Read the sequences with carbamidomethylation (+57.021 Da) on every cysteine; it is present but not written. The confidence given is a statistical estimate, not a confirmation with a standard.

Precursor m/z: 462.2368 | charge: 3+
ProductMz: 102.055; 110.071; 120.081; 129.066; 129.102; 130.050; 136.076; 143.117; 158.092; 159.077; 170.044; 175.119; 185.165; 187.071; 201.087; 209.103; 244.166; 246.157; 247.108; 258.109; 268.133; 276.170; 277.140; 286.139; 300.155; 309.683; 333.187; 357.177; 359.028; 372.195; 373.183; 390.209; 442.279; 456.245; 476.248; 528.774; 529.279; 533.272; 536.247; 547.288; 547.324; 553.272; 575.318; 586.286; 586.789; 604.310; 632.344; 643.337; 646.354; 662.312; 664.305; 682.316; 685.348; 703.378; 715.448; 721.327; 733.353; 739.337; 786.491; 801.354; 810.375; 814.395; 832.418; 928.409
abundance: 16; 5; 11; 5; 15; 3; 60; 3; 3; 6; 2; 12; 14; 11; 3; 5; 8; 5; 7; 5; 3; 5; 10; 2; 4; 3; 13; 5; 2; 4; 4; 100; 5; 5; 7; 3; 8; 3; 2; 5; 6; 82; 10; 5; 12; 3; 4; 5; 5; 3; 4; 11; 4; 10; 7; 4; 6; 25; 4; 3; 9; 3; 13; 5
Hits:
* FKEAVAGEYGSAR (confidence 90%)
Formula: C61H93N17O20 | Monoisotopic mass: 1383.6783 Da | Mass error: +7.4 ppm | Intensity explained: 75% | Cleavages seen: 10 of 12 | Source protein: Uncharacterized protein (SMACR_07792, A0A8S8ZM22) | Location: 492-504 | Species: Sordaria macrospora | Observed mass: 1383.689 Da | Residues the ladder does not order: F1-K2, E3-A4
Peak assignments: 390.209 [y4]; 553.272 [y5]; 136.076 [immonium Y]; 739.337 [y7]; 102.055 [immonium E]; 333.187 [y3]; 832.418 [b8]; 175.119 [y1]; 187.071 [int. GE]; 120.081 [immonium F]; 682.316 [y6]; 277.140 [y5^2]; 575.318 [b5]; 703.378 [b7]; 810.375 [y8]; 476.248 [b4]; 159.077 [int. SA]; 547.324 [a5]; 246.157 [y2]; 276.170 [b2]; 129.066 [int. AG]; 646.354 [b6]; 357.177 [int. VAGE]; 258.109 [int. AGE]; 372.195 [y4-H2O]; 721.327 [y7-H2O]; 300.155 [int. EAV]; 664.305 [y6-H2O]; 373.183 [y4-NH3]; 158.092 [y1-NH3]; 268.133 [y5-H2O^2]; 201.087 [int. EA]; 536.247 [y5-NH3]

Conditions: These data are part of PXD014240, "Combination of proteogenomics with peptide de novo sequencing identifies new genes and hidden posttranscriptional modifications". The analysed material came from Sordaria macrospora. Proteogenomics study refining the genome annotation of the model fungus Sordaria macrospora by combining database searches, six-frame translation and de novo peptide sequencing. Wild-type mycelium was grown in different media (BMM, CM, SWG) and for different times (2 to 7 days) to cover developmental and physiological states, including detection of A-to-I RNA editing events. Sample details: strain: R19027 (wild type); genotype: wild type; genome: PRJNA391581; material: mycelium; time: 7 days; medium: BMM liquid medium; method: trypsin digestion, pH 8. The digest was prepared with trypsin.